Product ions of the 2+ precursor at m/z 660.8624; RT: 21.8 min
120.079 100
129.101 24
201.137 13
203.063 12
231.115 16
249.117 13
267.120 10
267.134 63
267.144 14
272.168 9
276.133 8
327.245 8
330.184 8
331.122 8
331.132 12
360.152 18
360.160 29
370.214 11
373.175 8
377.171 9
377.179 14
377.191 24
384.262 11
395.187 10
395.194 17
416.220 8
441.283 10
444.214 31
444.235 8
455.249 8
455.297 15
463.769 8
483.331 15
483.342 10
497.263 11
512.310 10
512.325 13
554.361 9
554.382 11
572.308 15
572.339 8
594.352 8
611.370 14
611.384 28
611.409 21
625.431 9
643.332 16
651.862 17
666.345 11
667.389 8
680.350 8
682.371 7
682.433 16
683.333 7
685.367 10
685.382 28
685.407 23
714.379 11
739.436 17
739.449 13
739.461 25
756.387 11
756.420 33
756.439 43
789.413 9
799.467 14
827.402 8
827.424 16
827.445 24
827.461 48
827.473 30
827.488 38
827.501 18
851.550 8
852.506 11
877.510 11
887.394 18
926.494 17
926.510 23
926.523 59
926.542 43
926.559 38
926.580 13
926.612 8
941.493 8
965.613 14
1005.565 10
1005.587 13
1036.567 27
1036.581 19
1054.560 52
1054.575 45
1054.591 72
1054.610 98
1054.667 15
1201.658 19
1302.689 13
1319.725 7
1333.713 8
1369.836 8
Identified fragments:
y2 +FT	267.13
y3 +Q	395.19
y8	877.51
y10 +GA	1005.57
b2 +SD	203.06
b4 +IG	373.18
b5 +A	444.21
b6 +K	572.31
b7 +I	685.38
b8 +A	756.42
b9 +A	827.46
b10 +V	926.52
b10^2	463.77
b11 +Q	1054.59
b12 +F	1201.66
y3-H2O	377.18
b7-H2O	667.39
b10-NH3^2	455.25
b11-H2O	1036.58
a9	799.47
prec-H2O^2	651.86
int AKIA	384.26
immonium F	120.08
Best candidate: SDIGAKIAAVQFT (0.99)
Modified residues: none
Monoisotopic mass: 1319.7085 Da
Precursor mass error: +1.3 ppm
Bond coverage: 11 of 12
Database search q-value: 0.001
Precursor neutral mass: 1319.710 Da
Order not fixed by the main ion series: S1-D2

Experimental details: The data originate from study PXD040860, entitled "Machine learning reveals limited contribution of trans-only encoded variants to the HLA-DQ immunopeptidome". Material from Homo sapiens was analysed. Experimental condition: run type: fraction series; strain: IHW09090; material: HLA-homozygous B lymphoblastoid cells; medium: RPMI with 15% fetal bovine serum and sodium pyruvate; extract: HLA-DQ-bound peptides (SPVL3 antibody affinity eluate); fraction: RP-HPLC fraction 21. The peptides were not produced by a protease digestion step. MS/MS acquired on TripleTOF 5600.